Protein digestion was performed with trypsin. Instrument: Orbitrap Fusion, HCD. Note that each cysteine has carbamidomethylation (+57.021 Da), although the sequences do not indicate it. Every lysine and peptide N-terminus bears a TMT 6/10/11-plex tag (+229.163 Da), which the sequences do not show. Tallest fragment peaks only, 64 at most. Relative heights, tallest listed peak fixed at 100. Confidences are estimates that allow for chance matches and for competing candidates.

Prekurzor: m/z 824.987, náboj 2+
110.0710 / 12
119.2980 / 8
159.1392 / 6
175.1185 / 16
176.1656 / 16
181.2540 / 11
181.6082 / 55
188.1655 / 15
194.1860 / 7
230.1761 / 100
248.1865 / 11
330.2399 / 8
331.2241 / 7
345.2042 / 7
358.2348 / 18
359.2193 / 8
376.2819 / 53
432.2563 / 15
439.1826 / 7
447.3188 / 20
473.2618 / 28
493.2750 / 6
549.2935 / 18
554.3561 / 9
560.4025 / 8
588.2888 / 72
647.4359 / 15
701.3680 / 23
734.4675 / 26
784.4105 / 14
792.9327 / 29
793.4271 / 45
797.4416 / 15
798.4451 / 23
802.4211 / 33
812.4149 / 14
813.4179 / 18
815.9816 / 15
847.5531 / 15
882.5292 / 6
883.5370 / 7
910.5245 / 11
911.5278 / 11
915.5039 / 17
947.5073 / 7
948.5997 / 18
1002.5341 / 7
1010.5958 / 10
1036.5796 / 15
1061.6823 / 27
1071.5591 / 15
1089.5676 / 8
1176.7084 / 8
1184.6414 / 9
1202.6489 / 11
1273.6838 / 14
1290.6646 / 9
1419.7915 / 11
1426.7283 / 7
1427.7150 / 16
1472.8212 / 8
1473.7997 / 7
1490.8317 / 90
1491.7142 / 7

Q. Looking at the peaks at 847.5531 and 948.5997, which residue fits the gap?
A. The gap comes to 101.0466. The residue that fits is threonine (T), residue mass 101.0477.

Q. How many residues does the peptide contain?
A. It has 11 residues.

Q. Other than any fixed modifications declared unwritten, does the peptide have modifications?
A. The answer is no.

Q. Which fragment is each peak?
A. 330.2399 (a(1)), 358.2348 (b(1)), 359.2193 (y(5)-NH3 2+), 376.2819 (y(1)), 447.3188 (y(2)), 473.2618 (b(2)), 560.4025 (y(3)), 588.2888 (b(3)), 647.4359 (y(4)), 701.3680 (b(4)), 734.4675 (y(5)), 784.4105 (b(5)-H2O), 802.4211 (b(5)), 815.9816 (parent-H2O 2+), 847.5531 (y(6)), 915.5039 (b(6)), 948.5997 (y(7)), 1002.5341 (b(7)), 1061.6823 (y(8)), 1071.5591 (b(8)-H2O), 1089.5676 (b(8)), 1176.7084 (y(9)), 1184.6414 (b(9)-H2O), 1202.6489 (b(9)), 1273.6838 (b(10))

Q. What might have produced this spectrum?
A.
1. QDDLTISSLAK: very strong

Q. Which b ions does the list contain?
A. b1, b2, b3, b4, b5, b6, b7, b8, b9 and b10.

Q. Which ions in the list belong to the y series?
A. y1, y2, y3, y4, y5, y6, y7, y8 and y9.

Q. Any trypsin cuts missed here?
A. No site was missed.

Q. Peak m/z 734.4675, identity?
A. The ion at m/z 734.4675 is y(5), corresponding to the last 5 residues (SSLAK), charge 1+.